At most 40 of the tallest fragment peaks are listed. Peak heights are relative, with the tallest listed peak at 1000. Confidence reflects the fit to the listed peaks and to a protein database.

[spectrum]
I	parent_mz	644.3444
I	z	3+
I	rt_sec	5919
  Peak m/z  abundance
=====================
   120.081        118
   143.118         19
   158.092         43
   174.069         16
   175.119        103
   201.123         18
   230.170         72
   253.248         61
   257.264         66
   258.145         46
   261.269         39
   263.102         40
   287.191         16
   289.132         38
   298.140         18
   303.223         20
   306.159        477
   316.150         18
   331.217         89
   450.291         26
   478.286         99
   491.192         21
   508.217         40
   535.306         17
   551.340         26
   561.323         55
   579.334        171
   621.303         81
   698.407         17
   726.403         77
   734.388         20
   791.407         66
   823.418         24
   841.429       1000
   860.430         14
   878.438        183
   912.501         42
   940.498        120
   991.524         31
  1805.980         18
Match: [+229.1629]-TFTFDVISGILSDMR
Conf.: confident
PTMs: a TMT 6/10/11-plex tag on the N-terminus
Calculated mass: 1930.0073 Da
Precursor error: +2.1 ppm
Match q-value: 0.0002
Taxon: Pisum sativum
Precursor neutral mass: 1930.011 Da
Residues whose order the peaks leave open: S12-D13
Fragment matches: immonium F at 120.08, y1-NH3 at 158.09, y1 at 175.12, internal IS at 201.12, whole tag at 230.17, internal ISG at 258.15, internal FD at 263.10, y2-NH3 at 289.13, internal LSD-H2O at 298.14, a1 at 303.22, y2 at 306.16, internal LSD at 316.15, b1 at 331.22, a2 at 450.29, b2 at 478.29, y4-NH3 at 491.19, y4 at 508.22, a3 at 551.34, b3-H2O at 561.32, b3 at 579.33, y5 at 621.30, a4 at 698.41, b4 at 726.40, y6 at 734.39, y7 at 791.41, b5-H2O at 823.42, b5 at 841.43, y8-H2O at 860.43, y8 at 878.44, a6 at 912.50, b6 at 940.50, y9 at 991.52

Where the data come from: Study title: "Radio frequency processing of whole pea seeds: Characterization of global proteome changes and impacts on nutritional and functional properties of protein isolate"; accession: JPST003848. Derived from Lathyrus oleraceus subsp. oleraceus. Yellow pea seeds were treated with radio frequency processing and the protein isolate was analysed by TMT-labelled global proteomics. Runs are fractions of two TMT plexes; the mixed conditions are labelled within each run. Sample conditions: material: seed protein isolate. The proteins underwent trypsin digestion. For these measurements the instrument was Q Exactive.